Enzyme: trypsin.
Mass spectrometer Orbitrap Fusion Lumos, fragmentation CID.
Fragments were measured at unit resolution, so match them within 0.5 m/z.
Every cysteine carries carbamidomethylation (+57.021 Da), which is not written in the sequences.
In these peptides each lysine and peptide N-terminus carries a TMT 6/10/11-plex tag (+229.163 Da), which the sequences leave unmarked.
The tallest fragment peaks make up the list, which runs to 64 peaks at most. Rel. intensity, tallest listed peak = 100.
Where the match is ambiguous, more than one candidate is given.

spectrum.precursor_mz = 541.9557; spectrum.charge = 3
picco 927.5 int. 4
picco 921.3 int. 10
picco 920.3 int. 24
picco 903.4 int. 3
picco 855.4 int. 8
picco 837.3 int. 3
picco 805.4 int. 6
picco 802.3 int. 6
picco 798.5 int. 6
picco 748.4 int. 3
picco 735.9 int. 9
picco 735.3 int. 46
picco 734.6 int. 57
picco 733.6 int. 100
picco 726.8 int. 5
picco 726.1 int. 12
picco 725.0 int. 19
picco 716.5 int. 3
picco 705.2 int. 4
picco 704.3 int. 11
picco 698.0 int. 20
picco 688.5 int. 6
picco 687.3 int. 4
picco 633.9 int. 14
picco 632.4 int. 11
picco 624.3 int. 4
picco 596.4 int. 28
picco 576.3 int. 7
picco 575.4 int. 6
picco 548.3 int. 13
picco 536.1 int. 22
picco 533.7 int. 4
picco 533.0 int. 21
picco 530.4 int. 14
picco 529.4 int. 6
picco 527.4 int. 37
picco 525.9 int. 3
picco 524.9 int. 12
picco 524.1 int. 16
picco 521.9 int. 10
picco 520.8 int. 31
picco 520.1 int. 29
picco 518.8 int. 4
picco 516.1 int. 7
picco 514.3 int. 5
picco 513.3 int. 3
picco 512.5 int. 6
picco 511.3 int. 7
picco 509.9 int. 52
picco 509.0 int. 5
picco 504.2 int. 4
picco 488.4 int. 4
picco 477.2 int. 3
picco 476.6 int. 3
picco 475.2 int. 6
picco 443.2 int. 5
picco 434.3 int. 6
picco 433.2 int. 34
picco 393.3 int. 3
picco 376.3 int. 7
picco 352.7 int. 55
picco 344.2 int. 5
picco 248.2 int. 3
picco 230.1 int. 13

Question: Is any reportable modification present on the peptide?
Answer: No, none.

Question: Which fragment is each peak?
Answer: 376.3 = y1 +K; 433.2 = y2 +G; 548.3 = y3 +D; 632.4 = y9++; 475.2 = b2 +MN; 576.3 = b3 +T; 805.4 = b5 +QT; 596.4 = b8++ +DRD; 352.7 = y4++ or b4++; 704.3 = b4 or y4; 920.3 = b6 or y6; 536.1 = prec-H2O+++; 434.3 = y2 iso1

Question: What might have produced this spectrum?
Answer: {"MNTQTDRDGK": "near certain, 99%"}

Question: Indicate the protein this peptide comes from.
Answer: Sciellin (Scel, Q9EQG3), residues 271 to 280.

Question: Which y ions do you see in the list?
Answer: y1, y2, y3 and y9.

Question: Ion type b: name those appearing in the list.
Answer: b2, b3, b5 and b8.

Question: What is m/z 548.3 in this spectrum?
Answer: The signal at m/z 548.3 corresponds to y3, namely the last 3 residues (DGK), charge 1+.